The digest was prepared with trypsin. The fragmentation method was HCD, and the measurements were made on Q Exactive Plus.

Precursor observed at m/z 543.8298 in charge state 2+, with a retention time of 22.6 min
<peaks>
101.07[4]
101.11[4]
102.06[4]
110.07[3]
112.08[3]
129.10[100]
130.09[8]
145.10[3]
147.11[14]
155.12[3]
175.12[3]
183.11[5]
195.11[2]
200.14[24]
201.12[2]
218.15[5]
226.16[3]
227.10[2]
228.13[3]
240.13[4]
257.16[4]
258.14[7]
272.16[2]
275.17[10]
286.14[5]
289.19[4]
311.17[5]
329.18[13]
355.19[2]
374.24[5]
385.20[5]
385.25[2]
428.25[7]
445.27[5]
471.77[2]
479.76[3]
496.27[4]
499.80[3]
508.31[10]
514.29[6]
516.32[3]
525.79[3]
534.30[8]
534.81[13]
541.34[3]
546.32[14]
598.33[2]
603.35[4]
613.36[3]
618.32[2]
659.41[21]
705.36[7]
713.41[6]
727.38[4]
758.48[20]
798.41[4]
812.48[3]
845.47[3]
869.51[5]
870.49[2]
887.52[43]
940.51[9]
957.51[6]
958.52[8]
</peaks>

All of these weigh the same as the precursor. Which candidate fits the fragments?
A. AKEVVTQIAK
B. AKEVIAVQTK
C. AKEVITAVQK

Choice C (AKEVITAVQK).

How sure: 99%
Peak labels: Q immonium = 101.07; K immonium = 101.11; E immonium = 102.06; y1-H2O = 129.10; y1-NH3 = 130.09; y1 = 147.11; b2-NH3 = 183.11; b2 = 200.14; VQ internal = 228.13; y2-H2O = 257.16; y2-NH3 = 258.14; TAV internal = 272.16; y2 = 275.17; b3-H2O = 311.17; b3 = 329.18; y3 = 374.24; b4 = 428.25; y4 = 445.27; y9-NH3++ = 499.80; y9++ = 508.31; b5 = 541.34; y5 = 546.32; y6 = 659.41; y7 = 758.48; b8 = 812.48; y8-H2O = 869.51; y8-NH3 = 870.49; y8 = 887.52
Probable second peptide in the scan: LRQEAEAQSTEVNR, 3+, precursor 544.28. Ions: y1 = 175.12; b5 = 598.33; y6 = 705.36; b6 = 727.38; b7 = 798.41